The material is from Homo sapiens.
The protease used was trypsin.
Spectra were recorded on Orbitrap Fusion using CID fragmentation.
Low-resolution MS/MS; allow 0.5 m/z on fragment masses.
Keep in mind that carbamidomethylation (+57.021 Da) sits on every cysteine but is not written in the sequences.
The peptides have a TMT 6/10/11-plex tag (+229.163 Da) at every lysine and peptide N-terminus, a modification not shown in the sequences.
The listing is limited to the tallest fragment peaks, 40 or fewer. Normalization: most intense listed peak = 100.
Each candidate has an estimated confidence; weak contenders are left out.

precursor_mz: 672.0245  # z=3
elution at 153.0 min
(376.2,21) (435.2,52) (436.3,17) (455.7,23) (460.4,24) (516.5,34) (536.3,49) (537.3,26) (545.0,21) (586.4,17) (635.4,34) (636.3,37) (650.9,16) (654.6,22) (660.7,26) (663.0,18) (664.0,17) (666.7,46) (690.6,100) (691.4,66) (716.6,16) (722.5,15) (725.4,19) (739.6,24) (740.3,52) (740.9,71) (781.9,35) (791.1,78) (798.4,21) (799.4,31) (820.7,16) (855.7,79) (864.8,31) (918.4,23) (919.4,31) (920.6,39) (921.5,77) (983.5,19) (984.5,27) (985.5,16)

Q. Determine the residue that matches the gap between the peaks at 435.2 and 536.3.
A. Between the peaks lies a gap of 101.1, matching threonine (T), for which the residue mass is 101.0.

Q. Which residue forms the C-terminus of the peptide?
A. Arginine, symbol R.

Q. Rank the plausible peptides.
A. MVQQSDLGQYVTFLR
How sure: 0.99
Other candidates: none in contention

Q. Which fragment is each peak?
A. 435.2 [y3], 536.3 [y4], 635.4 [y5], 798.4 [y6], 983.5 [y8], 918.4 [b6], 516.5 [b7^2], 545.0 [b8^2], 690.6 [b10^2], 740.3 [b11^2], 920.6 [b14^2], 436.3 [y3 iso1]